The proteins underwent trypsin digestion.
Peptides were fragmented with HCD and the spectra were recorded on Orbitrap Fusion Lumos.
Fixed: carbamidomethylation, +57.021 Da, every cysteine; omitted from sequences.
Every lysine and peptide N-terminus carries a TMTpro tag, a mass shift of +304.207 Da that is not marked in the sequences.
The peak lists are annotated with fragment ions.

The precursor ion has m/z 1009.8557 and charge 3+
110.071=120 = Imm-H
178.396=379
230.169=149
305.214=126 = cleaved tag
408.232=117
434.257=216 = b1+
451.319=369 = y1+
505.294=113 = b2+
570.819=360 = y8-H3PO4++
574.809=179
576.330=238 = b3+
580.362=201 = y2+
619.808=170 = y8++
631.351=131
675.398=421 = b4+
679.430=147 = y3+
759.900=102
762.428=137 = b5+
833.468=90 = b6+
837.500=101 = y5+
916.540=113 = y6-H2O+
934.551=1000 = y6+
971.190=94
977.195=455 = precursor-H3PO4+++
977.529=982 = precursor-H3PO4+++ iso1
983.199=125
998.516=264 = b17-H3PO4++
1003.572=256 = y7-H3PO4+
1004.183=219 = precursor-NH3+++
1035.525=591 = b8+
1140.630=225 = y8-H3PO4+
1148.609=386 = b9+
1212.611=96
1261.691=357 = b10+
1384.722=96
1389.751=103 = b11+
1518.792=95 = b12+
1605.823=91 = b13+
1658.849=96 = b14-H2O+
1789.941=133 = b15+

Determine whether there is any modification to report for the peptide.
Yes. What should be reported: phosphorylation on S17.

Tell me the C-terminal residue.
Lysine, written K.

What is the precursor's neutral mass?
3026.545 Da, where the mass equals 3 times (m/z − 1.00728).

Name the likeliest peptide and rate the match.
EAAVSASDILQESAIHS[+79.9663]PGTVEK
ID confidence: 0.99

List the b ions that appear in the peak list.
b1, b2, b3, b4, b5, b6, b8, b9, b10, b11, b12, b13 and b15.

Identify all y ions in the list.
y1, y2, y3, y5, y6 and y8.

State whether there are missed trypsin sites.
No missed sites.